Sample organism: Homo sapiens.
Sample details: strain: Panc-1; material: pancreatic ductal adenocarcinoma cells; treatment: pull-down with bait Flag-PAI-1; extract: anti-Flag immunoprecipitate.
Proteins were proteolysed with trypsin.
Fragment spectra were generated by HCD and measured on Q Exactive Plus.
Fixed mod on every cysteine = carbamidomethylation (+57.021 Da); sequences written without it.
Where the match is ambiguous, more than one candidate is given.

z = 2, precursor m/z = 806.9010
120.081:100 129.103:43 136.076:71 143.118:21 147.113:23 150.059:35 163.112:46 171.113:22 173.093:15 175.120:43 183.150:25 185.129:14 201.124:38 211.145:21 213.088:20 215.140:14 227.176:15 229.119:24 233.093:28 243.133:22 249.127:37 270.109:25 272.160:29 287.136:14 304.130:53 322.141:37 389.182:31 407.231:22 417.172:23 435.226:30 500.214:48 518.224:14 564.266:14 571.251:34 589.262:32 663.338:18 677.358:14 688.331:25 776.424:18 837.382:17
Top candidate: YSALIEVPDGFTAVM
Match confidence: 0.90
Chemical formula: C74H113N15O23S; Calculated mass: 1611.7854 Da; Error: +1.2 ppm; Explained intensity: 48%; Bond coverage: 6 of 14; From protein: Aminopeptidase B (RNPEP, Q9H4A4); Residues: 191-205; Cleavage: one end was not made by the enzyme
Explained peaks: {"imm(F)": 120.08, "imm(Y)": 136.08, "y1": 150.06, "b2-18": 233.09, "y2": 249.13, "int. PDG": 270.11, "int. SAL": 272.16, "b3-18": 304.13, "b3": 322.14, "a4": 407.23, "b4": 435.23, "int. PDGFT": 518.22, "int. PDGFTA": 589.26, "b6": 677.36, "b7": 776.42, "y8": 837.38}